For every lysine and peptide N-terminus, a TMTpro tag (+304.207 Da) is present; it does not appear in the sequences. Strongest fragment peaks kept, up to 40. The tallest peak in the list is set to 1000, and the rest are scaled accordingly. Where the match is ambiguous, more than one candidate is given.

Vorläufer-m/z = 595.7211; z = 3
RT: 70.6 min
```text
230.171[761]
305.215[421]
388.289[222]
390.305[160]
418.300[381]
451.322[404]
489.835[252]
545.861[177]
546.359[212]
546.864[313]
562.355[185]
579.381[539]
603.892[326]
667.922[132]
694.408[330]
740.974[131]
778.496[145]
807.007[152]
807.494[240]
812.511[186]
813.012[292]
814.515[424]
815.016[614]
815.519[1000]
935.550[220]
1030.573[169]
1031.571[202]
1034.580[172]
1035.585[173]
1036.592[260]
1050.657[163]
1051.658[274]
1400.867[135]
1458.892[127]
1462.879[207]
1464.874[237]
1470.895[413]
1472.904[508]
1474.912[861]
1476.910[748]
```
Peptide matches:
  LKQLDQK 99%
Chemical formula: C62[13C]21H144N14[15N]6O21 | Calculated mass: 1784.1342 Da | Cleavages seen: 6 of 6 | Protein match: Protein PRRC2B (Prrc2b, Q7TPM1) | Location: 528-534 | Protein's organism: Mus musculus | Order not shown by the fragments: none
Peak assignments: 451.32 -> y1+ +K, 579.38 -> y2+ +Q, 694.41 -> y3+ +D, 807.49 -> y4+ +L, 935.55 -> y5+ +Q, 418.30 -> b1+ +L, 489.84 -> b3++ +KQ, 603.89 -> b5++ +LD, 667.92 -> b6++ +Q, 562.36 -> y2-NH3+, 390.31 -> a1+, 305.22 -> intact tag

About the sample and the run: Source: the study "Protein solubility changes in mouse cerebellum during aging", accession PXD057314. The sample material stems from Mus musculus. Sample details: run type: fraction series; material: cerebellum; fraction: 30. Digested with trypsin. MS instrument: Orbitrap Exploris 480 | fragmentation: HCD.